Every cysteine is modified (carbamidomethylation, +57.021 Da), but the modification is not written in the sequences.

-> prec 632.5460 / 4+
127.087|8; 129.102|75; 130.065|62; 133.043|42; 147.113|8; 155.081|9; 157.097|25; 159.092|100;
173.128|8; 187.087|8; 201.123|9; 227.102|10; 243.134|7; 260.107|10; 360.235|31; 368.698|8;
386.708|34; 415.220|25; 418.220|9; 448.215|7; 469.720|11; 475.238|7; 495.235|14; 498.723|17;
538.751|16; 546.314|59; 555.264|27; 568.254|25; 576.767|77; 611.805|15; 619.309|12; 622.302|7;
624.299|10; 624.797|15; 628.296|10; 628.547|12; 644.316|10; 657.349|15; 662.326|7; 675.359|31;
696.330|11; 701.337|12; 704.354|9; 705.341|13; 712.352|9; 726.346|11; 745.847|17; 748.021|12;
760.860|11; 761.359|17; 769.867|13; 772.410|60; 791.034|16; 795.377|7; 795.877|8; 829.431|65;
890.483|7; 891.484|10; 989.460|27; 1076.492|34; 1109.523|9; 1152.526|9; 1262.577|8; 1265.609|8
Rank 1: [Carbamyl]-LEEERHTVDLWSCGPEWGRK, 85% or another sequence or form, 15%
Molecular formula: C109H163N33O35S
Theoretical neutral mass: 2526.1710 Da
Precursor error: -6.4 ppm
Intensity explained: 77%
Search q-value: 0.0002
Protein match: Breast cancer metastasis-suppressor 1-like protein (LOC113503653, A0A7E5WMY6)
Position in protein: 170-189
Organism: Trichoplusia ni
Residues whose order the peaks leave open: E3-T7, G18-R19
Marked peaks:
mz,ion
159.092,immonium W
576.767,b9++
129.102,a1
829.431,y7
772.410,y6
546.314,y4
133.043,immonium C(cam)
386.708,y6++
1076.492,y9
675.359,y5
360.235,y3
989.460,y8
568.254,b9-NH3++
415.220,y7++
157.097,b1
761.359,b12-NH3++
745.847,y12++
791.034,y19+++
538.751,y9++
657.349,y5-H2O
624.797,b10-NH3++
495.235,y8++
769.867,b12++
748.021,y18+++
628.547,p-NH3++++ 13C
760.860,b12-H2O++
469.720,b7++
726.346,b11++
227.102,int. PE
628.296,p-NH3++++
624.299,b10-H2O++
1152.526,b9
155.081,int. GP
201.123,int. TV
1265.609,b10
147.113,y1
1262.577,y10
127.087,int. GP-CO
173.128,int. TV-CO
795.877,y13++ 13C
795.377,y13++

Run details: The sample comes from Trichoplusia ni. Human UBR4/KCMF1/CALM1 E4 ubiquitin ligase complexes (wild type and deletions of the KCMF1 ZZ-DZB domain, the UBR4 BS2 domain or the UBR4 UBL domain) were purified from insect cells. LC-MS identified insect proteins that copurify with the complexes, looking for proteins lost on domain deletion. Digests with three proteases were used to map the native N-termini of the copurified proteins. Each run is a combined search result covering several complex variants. Experimental condition: strain: High Five cells; material: purified recombinant human UBR4/KCMF1/CALM1 complex with copurified insect proteins; extract: HisTrap affinity and size-exclusion purification. Protease for the digest: trypsin. MS2 spectra: HCD, acquired on Orbitrap Exploris 480.